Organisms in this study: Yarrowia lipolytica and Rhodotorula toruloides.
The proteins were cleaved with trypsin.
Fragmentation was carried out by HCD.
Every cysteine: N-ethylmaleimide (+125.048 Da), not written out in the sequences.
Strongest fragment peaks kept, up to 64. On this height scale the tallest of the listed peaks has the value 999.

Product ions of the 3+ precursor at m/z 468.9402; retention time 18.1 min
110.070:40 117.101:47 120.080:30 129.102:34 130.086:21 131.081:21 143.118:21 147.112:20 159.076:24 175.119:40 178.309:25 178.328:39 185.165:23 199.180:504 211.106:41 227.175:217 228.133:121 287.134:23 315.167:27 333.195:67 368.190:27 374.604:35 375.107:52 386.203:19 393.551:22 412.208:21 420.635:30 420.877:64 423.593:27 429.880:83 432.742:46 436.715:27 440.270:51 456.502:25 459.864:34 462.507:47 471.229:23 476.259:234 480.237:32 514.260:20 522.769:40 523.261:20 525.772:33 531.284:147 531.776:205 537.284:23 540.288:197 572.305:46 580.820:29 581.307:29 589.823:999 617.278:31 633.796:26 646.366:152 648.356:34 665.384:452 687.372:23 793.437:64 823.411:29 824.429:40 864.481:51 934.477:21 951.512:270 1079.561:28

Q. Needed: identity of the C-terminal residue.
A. Lysine, K.

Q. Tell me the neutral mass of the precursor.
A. Neutral mass: 1403.799 Da; formula: (m/z − 1.00728) × 3.

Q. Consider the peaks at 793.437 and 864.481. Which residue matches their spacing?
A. Gap 71.044: alanine (A), residue mass 71.037.

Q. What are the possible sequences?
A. LIVQSAQPQHRK - confident

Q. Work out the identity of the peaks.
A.
110.070: immonium H
129.102: y1-18
130.086: y1-17
131.081: internal SA-28
147.112: y1
159.076: internal SA
199.180: a2
227.175: b2
228.133: internal VQ
287.134: internal QSA
315.167: internal VQS
333.195: y5^2
386.203: internal VQSA
393.551: y10^3
432.742: y7^2
440.270: y3
476.259: y8^2
531.284: y9-18^2
531.776: y9-17^2
540.288: y9^2
580.820: y10-18^2
581.307: y10-17^2
589.823: y10^2
646.366: y11^2
648.356: y5-17
665.384: y5
793.437: y6
864.481: y7
934.477: y8-17
951.512: y8
1079.561: y9